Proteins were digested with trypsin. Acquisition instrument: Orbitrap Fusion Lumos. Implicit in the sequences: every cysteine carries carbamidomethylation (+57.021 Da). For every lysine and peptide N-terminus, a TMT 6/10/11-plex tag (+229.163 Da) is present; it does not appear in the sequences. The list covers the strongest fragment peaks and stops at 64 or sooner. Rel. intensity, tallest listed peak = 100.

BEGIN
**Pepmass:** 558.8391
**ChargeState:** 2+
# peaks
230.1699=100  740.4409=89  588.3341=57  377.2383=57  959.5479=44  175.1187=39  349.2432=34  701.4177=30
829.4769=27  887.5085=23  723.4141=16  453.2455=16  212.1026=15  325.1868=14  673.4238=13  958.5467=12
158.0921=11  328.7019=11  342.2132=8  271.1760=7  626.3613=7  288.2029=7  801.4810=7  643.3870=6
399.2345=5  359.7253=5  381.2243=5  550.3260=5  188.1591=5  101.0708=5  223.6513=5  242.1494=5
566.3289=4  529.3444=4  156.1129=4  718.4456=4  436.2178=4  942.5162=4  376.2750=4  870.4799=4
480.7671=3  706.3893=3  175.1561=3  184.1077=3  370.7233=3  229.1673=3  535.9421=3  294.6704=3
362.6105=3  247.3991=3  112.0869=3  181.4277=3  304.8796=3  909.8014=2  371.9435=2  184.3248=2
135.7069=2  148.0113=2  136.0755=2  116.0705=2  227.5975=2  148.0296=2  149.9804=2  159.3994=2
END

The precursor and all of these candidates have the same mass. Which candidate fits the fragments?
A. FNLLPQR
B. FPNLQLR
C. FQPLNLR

It is B, FPNLQLR. b and y ions matched: 4 for A, 10 for B and 6 for C.

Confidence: 99%
Fragment assignments: 101.0708: imm Q | 112.0869: imm R-NH3 | 158.0921: y1-NH3+ | 175.1187: y1+ | 184.1077: internal PN-CO | 212.1026: internal PN | 230.1699: intact tag | 242.1494: internal LQ | 271.1760: y2-NH3+ | 288.2029: y2+ | 325.1868: internal PNL | 349.2432: a1+ | 370.7233: y6++ | 377.2383: b1+ | 399.2345: y3-NH3+ | 453.2455: internal PNLQ | 529.3444: y4+ | 550.3260: prec-NH3++ | 566.3289: internal PNLQL | 588.3341: b3+ | 626.3613: y5-NH3+ | 643.3870: y5+ | 673.4238: a4+ | 701.4177: b4+ | 723.4141: y6-NH3+ | 740.4409: y6+ | 801.4810: a5+ | 829.4769: b5+